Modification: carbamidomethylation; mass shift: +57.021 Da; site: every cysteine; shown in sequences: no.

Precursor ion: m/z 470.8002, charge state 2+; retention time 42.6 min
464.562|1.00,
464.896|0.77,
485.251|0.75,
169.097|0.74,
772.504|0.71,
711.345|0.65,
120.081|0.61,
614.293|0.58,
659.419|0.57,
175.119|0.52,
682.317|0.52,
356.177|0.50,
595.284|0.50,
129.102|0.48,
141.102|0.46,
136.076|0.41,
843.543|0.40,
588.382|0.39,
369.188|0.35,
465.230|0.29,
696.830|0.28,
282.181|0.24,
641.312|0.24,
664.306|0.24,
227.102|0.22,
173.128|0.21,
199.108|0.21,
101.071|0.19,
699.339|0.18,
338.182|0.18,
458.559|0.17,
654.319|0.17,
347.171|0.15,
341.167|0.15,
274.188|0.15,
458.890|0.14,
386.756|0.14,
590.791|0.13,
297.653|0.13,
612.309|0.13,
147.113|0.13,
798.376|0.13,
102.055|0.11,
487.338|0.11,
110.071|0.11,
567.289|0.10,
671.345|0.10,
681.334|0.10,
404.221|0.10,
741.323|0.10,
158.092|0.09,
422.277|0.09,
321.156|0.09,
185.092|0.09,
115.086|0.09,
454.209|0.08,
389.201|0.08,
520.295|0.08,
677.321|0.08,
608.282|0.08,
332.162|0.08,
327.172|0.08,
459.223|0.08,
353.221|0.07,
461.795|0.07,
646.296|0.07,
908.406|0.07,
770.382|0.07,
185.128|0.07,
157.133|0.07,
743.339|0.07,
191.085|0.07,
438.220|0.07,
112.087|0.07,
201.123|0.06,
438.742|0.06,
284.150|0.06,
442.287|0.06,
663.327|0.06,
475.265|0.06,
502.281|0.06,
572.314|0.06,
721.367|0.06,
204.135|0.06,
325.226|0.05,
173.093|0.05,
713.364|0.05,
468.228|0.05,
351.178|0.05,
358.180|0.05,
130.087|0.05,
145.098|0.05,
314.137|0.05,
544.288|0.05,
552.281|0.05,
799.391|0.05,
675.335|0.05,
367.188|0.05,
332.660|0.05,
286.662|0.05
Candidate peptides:
1. PALATAIKR (prob. 99%)
Chemical formula: C42H77N13O11
Calculated mass: 939.5866 Da
Mass error: -0.7 ppm
Matched intensity: 25%
Measured neutral mass: 939.586 Da
Order not fixed by the main ion series: A6-K8
Annotation: 112.09 immonium R-17, 141.10 a2, 158.09 y1-17, 169.10 b2, 175.12 y1, 282.18 b3, 325.23 a4, 353.22 b4, 386.76 y7(2+), 422.28 y8(2+), 461.80 precursor-18(2+), 487.34 y4, 588.38 y5, 659.42 y6, 772.50 y7, 843.54 y8

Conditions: The protease here was trypsin. Acquisition details: instrument Orbitrap Exploris 480, fragmentation HCD.